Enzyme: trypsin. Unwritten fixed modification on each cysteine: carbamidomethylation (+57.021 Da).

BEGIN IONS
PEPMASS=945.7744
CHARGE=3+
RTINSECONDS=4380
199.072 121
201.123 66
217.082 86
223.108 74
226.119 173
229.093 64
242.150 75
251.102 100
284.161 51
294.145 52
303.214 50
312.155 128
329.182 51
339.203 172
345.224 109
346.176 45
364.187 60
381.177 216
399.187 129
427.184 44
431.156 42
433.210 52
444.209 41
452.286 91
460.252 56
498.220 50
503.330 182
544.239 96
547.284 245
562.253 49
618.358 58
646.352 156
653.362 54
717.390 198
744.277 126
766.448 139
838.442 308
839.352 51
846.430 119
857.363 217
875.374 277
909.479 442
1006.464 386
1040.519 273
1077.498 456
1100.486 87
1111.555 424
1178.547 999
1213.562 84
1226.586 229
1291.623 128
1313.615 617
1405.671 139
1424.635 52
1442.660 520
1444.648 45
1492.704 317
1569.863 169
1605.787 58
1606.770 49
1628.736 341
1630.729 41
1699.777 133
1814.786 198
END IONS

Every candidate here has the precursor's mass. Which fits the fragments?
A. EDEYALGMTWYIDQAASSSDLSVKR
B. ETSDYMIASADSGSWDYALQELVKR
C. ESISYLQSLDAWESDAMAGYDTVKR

C. Matching b and y ions: 1 for A, 1 for B and 14 for C.

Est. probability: 99%
Interpreted peaks: 199.072 (b2-H2O+); 201.123 (internal SI); 217.082 (b2+); 223.108 (internal SY-CO); 242.150 (internal LQ); 251.102 (internal SY); 303.214 (y2+); 312.155 (b3-H2O+); 329.182 (internal LQS); 346.176 (internal ISY-H2O); 364.187 (internal ISY); 399.187 (b4-H2O+); 444.209 (internal QSLD); 503.330 (y4+); 562.253 (b5-H2O+); 618.358 (y5+); 838.442 (y7+); 909.479 (y8+); 1040.519 (y9+); 1111.555 (y10+); 1226.586 (y11+); 1313.615 (y12+); 1424.635 (y13-H2O+); 1442.660 (y13+); 1628.736 (y14+); 1699.777 (y15+); 1814.786 (y16+)